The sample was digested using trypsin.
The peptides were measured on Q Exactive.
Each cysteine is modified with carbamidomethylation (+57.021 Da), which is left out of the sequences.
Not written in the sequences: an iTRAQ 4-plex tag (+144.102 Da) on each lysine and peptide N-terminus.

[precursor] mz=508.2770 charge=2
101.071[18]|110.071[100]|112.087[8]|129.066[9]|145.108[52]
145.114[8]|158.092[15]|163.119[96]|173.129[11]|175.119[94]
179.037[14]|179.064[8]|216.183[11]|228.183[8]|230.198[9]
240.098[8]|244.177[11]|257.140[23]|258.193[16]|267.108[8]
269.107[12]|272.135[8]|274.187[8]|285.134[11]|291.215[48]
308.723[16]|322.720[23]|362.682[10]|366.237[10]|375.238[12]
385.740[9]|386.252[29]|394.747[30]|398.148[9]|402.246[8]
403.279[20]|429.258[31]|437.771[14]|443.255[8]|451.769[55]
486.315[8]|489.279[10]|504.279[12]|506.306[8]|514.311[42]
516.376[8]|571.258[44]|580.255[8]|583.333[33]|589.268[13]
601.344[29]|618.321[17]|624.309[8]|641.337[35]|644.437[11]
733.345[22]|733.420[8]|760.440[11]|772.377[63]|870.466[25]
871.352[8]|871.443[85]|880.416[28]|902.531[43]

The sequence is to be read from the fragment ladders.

The precursor sits at m/z 508.2770 with charge 2+, so the neutral mass is 1014.539 Da.

y series, read from the C-terminus, beginning at water plus a proton (19.018):
y1 175.119: +156.101 = R
y2 274.187: +99.068 = V
y3 375.238: +101.051 = T
y4 504.279: +129.041 = E
y5 641.337: +137.058 = H
y6 772.377: +131.040 = M
Step from the last y ion to MH+: 243.17 = V with the terminal +144.10

Answer: the peptide is VMHETVR, with calculated mass 1014.540 Da.

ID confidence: firm
Peak assignments: 110.071 -> imm(H); 112.087 -> imm(R-NH3); 145.108 -> cleaved tag; 158.092 -> y1-NH3; 175.119 -> y1; 216.183 -> a1; 244.177 -> b1; 274.187 -> y2; 362.682 -> b5-H2O^2; 375.238 -> y3; 398.148 -> int. MHE; 504.279 -> y4; 624.309 -> y5-NH3; 641.337 -> y5; 772.377 -> y6